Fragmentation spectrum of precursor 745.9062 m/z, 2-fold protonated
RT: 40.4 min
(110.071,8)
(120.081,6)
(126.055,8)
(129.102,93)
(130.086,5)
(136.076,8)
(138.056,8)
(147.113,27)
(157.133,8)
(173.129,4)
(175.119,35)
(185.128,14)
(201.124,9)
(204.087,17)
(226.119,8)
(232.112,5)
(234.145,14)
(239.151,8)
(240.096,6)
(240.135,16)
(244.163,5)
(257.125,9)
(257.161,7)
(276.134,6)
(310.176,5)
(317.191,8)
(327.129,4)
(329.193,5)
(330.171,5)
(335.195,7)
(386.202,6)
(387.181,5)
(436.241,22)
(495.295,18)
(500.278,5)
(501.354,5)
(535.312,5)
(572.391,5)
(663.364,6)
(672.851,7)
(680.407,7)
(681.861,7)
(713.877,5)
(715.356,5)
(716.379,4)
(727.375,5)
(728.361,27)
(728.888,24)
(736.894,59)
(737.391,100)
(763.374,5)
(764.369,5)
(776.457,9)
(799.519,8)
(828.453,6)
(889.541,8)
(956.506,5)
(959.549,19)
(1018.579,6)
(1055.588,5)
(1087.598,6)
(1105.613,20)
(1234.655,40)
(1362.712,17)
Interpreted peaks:
* 147.11 = y1 +K
* 234.15 = y2 +S
* 335.20 = y3 +T
* 436.24 = y4 +T
* 535.31 = y5 +V
* 663.36 = y6 +Q
* 776.46 = y7 +L
* 889.54 = y8 +I
* 1018.58 = y9 +E
* 1105.61 = y10 +S
* 1234.66 = y11 +E
* 1362.71 = y12 +Q
* 681.86 = y12 2+
* 257.16 = b2 +KQ
* 386.20 = b3 +E
* 715.36 = b6 +SEI
* 828.45 = b7 +L
* 956.51 = b8 +Q
* 1055.59 = b9 +V
* 672.85 = b12 2+ +TTS
* 129.10 = y1-H2O
* 130.09 = y1-NH3
* 1087.60 = y10-H2O
* 239.15 = b2-H2O
* 240.14 = b2-NH3
* 736.89 = p-H2O 2+
* 737.39 = p-NH3 2+
* 173.13 = internal-VT-CO
* 201.12 = internal-VT
Proposed peptide: KQESEILQVTTSK
Certainty: 0.99
Also possible: nothing close
Theoretical neutral mass: 1489.7988 Da
Precursor mass error: -0.6 ppm
Share of listed intensity explained: 62%
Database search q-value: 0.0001
Order not fixed by the main ion series: none

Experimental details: The peptides come from proteins digested with trypsin.